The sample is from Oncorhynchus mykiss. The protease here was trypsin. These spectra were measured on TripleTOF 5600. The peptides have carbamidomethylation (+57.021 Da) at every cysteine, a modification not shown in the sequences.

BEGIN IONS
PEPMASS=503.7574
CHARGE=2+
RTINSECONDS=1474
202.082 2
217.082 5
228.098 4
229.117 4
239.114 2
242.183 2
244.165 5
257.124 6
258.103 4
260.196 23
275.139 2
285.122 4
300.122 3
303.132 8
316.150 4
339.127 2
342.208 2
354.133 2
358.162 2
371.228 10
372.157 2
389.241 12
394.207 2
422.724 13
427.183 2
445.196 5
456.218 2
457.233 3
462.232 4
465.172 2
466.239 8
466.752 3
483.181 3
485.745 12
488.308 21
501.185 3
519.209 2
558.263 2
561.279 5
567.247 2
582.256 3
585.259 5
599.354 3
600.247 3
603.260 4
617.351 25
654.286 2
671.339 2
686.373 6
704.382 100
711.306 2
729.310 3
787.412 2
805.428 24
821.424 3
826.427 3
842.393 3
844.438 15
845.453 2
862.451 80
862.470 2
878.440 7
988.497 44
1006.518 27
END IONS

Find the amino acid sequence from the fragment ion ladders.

Precursor m/z 503.7574, charge 2+, neutral mass 1005.500 Da.

y-ion series, C-terminus onward, starting at 19.018 (water plus a proton):
y2 260.196: +241.178 = a gap, perhaps K + L/I
y3 389.241: +129.045 = E
y4 488.308: +99.067 = V
y5 617.351: +129.043 = E
y6 704.382: +87.031 = S
y7 805.428: +101.046 = T
y8 862.451: +57.023 = G
What is left from the last y ion to MH+: 144.06 = a gap, perhaps G + S

Start at 1.007 (a proton) and follow the b series from the N-terminus:
b(n) 202.082: +201.075 = a gap, perhaps N + S
b(n) 303.132: +101.050 = T
b(n) 519.209: +216.077 = a gap, perhaps D + T, or E + S

These singly charged ions give only part of the sequence: {144.06}GTSEVE{241.178}.

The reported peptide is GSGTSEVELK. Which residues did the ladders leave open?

144.06 Da is GS, whose residues add up to 144.053.
241.178 Da is LK, whose residues add up to 241.179.
Total: 1005.498 Da calculated, 1005.500 Da from the precursor.

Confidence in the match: firm
Fragment assignments: y2 (260.196), y3 (389.241), y4 (488.308), y5 (617.351), y6 (704.382), y7 (805.428), y8 (862.451), b3 (202.082), b4 (303.132), b6 (519.209), y3-H2O (371.228), y6-H2O (686.373), y7-H2O (787.412), y8-H2O (844.438), y8-H2O^2+ (422.724), y9-H2O^2+ (466.239), b4-H2O (285.122), b8-H2O (729.310), b9-H2O (842.393), SE internal (217.082), EV internal (229.117), SEV internal (316.150), EVE internal (358.162), SEVE internal (445.196)